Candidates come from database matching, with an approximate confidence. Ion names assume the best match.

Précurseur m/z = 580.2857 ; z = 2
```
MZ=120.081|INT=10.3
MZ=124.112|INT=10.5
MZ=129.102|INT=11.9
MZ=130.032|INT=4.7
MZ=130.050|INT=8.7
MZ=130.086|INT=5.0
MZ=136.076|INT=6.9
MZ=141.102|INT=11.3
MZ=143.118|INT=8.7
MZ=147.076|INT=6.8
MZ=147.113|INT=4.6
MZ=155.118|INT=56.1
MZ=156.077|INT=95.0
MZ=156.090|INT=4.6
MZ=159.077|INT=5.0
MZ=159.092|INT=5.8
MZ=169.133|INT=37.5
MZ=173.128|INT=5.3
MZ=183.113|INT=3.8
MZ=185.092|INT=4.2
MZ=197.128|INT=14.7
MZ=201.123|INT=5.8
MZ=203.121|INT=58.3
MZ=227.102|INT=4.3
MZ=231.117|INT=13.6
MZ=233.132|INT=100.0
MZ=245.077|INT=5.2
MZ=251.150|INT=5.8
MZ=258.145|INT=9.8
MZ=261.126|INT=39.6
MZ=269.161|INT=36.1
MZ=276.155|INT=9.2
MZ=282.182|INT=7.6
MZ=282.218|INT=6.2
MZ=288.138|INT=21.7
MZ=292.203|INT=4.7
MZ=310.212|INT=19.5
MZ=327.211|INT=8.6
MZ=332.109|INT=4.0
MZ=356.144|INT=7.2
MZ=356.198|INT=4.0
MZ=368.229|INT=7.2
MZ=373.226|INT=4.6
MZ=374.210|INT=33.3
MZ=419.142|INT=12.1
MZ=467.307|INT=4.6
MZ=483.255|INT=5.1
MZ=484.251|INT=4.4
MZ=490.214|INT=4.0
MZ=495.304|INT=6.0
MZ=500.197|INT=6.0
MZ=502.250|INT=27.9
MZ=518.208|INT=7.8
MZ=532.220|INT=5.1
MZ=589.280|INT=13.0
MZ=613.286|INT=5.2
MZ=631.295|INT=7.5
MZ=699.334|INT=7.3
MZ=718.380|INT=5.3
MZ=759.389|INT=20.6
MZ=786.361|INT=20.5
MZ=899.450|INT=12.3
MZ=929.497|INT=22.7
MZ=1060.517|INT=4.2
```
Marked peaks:
156.08 y(1)
197.13 b(2)-CH4SO
233.13 a(2)
251.15 y(2)-H2O
261.13 b(2)
269.16 y(2)
310.21 b(3)-CH4SO
332.11 int. SED
356.20 b(3)-H2O
368.23 y(3)
374.21 b(3)
419.14 int. SSED
483.26 y(4)
699.33 y(6)
786.36 y(7)
899.45 y(8)
Match: M(ox)LISSEDVLH
How sure: 0.99
Mods: oxidation on M1; Formula: C49H82N12O18S; Theoretical neutral mass: 1158.5591 Da; Explained intensity: 44%; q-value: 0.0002; Order not fixed by the main ion series: M1-L2, S5-E6

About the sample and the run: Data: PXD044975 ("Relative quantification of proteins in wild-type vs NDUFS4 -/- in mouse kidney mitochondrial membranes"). Source species: Mus musculus. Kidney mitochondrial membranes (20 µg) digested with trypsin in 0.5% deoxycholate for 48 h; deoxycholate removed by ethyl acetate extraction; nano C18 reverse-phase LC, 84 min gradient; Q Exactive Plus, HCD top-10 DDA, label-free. enzyme=trypsin. Fragmentation used: HCD.